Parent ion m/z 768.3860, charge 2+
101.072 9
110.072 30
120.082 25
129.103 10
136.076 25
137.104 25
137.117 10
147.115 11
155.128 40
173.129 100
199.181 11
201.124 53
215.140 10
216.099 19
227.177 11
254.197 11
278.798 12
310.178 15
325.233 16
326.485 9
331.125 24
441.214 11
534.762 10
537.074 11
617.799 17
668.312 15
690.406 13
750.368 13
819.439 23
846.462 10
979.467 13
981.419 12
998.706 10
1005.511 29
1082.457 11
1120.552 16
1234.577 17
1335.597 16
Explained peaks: 155.128 y1, 254.197 y2, 325.233 y3, 690.406 y6, 819.439 y7, 1005.511 y8, 1120.552 y9, 1234.577 y10, 617.799 y10 2+, 668.312 y11 2+, 201.124 b2, 137.117 y1-H2O, 173.129 a2, 215.140 int LT, 216.099 int TN, 331.125 int TND, 110.072 immonium H
Ranked matches:
#1 SLTNDWEDHLAVK[Label:13C(6)15N(2)]: very strong, 99%
Modifications: a heavy SILAC label on K13
Formula: C61[13C]6H102N16[15N]2O23
Precursor error: +4.4 ppm
Share of listed intensity explained: 61%
Bonds covered: 9 of 12
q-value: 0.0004

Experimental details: Material from Homo sapiens was analysed. Gastric cancer cell lysates mixed with a heavy SILAC-labelled reference proteome, digested, peptides fractionated, and fractions analysed by LC-MS/MS on a Q Exactive. The sample: strain: SNU-16; material: cells; health: stomach cancer; fraction: fraction 6. Peptides were produced with trypsin as the protease. The fragmentation method was HCD, and the measurements were made on Q Exactive.